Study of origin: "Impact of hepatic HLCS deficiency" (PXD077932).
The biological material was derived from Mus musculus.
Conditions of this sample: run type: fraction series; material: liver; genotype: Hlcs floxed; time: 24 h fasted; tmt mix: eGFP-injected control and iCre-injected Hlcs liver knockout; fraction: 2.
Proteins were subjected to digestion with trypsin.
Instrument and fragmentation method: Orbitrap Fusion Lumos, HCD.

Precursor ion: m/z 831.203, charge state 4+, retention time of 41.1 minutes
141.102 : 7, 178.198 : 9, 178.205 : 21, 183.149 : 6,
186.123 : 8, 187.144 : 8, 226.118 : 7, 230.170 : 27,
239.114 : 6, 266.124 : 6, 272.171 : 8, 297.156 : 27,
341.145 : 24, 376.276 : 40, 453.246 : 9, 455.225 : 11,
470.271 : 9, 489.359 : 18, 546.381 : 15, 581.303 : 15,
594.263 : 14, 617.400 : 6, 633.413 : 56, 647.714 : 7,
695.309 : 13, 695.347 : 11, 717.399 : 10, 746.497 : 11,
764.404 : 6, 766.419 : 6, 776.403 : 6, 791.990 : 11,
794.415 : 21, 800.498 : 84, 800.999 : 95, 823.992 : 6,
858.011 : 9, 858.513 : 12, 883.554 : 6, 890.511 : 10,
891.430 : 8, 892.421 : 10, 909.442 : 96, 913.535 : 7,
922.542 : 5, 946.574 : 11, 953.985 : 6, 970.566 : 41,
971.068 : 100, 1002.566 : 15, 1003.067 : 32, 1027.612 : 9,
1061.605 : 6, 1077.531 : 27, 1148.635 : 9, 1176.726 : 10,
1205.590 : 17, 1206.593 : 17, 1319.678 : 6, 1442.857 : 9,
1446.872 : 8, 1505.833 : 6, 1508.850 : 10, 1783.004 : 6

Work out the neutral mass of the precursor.
3320.783 Da, found by subtracting 1.00728 from the m/z and multiplying the difference by 4.

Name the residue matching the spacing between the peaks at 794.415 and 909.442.
For a gap of 115.027, the match is aspartate (D), with residue mass 115.027.

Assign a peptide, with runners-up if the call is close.
1. TLTHQNVDPAQLPQDPIGRPIM[+15.9949]HLSGIK[+229.1629] (confidence 95%)

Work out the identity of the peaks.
{"a2": 187.14, "tag ion": 230.17, "int(PAQ)": 297.16, "int(PQD)": 341.15, "y1": 376.28, "b4": 453.25, "b8^2+": 455.23, "y2": 489.36, "y3": 546.38, "b5": 581.30, "y4": 633.41, "b6": 695.35, "y5": 746.50, "a7": 766.42, "b7-H2O": 776.40, "b7": 794.42, "y13-NH3^2+": 823.99, "y6": 883.55, "b8-H2O": 891.43, "b8-NH3": 892.42, "b8": 909.44, "y16-CH4SO^2+": 970.57, "y16^2+": 1002.57, "y16^2+ 13C": 1003.07, "b10": 1077.53, "y9-CH4SO": 1176.73, "b11": 1205.59, "b11 13C": 1206.59}

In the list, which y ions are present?
y1, y2, y3, y4, y5, y6 and y16.